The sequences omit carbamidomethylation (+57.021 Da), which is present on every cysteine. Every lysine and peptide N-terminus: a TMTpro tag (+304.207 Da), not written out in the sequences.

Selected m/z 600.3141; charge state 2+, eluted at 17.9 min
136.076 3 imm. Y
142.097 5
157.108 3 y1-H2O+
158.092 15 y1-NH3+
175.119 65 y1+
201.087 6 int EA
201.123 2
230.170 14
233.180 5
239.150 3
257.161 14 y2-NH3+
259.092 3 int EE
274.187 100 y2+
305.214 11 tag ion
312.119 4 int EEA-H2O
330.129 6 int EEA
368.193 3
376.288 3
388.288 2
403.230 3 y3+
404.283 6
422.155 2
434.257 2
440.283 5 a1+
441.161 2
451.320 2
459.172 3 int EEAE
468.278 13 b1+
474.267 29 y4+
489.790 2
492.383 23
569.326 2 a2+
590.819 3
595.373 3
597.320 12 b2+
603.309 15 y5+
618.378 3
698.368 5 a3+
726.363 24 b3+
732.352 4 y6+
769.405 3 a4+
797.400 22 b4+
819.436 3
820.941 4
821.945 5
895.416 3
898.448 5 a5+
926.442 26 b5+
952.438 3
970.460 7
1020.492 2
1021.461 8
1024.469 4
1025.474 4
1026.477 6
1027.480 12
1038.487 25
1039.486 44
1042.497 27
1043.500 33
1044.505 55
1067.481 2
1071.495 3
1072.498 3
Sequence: YEEAEVR, 99%
PTMs: only the fixed ones
Formula: C46[13C]7H83N11[15N]2O18
Theoretical neutral mass: 1198.6155 Da
Intensity explained: 54%
Bonds covered: 6 of 6
Protein: Ubiquitin carboxyl-terminal hydrolase 8 (Usp8, D3ZN39)
Taxon: Rattus norvegicus
Observed mass: 1198.614 Da
Order taken from the database: none

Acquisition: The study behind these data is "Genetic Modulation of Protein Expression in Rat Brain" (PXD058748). The sample was sourced from Rattus norvegicus. The sample was digested using trypsin. Data were collected with HCD fragmentation on Orbitrap Fusion.